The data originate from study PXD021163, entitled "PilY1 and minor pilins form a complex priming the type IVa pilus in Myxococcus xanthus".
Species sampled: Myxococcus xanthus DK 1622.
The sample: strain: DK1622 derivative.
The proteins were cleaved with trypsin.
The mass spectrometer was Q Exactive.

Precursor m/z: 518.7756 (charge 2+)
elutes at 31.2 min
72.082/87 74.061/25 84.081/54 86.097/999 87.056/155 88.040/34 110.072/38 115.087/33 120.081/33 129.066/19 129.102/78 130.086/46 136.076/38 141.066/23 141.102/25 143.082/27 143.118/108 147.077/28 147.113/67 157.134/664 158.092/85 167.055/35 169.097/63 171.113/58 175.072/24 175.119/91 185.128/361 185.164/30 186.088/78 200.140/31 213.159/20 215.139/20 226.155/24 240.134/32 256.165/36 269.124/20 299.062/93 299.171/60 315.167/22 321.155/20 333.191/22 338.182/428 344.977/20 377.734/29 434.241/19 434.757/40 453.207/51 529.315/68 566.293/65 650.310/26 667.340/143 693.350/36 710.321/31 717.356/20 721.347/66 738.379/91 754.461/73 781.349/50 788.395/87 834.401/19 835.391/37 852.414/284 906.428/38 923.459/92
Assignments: 175.119 -> y1, 338.182 -> y2, 453.207 -> y3, 566.293 -> y4, 667.340 -> y5, 738.379 -> y6, 852.414 -> y7, 923.459 -> y8, 185.128 -> b2, 299.171 -> b3, 158.092 -> y1-NH3, 321.155 -> y2-NH3, 650.310 -> y5-NH3, 721.347 -> y6-NH3, 835.391 -> y7-NH3, 906.428 -> y8-NH3, 157.134 -> a2, 186.088 -> int(AN), 215.139 -> int(TL), 74.061 -> imm. T, 86.097 -> imm. L/I, 87.056 -> imm. N, 88.040 -> imm. D, 136.076 -> imm. Y
Suggested sequence: LANATLDYR
Match confidence: 99%
Mods: none
Share of listed intensity explained: 70%
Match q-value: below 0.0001
Source protein: Lipoprotein (MXAN_0962, Q1DDQ0)
Position in protein: 679-687
Species: Myxococcus xanthus
Residues whose order the peaks leave open: none
Looks chimeric with: ALAAEM[+15.9949]TWK (2+, m/z 518.76): 147.113 -> y1, 256.165 -> b3, 333.191 -> y2, 434.241 -> y3, 710.321 -> y5, 781.349 -> y6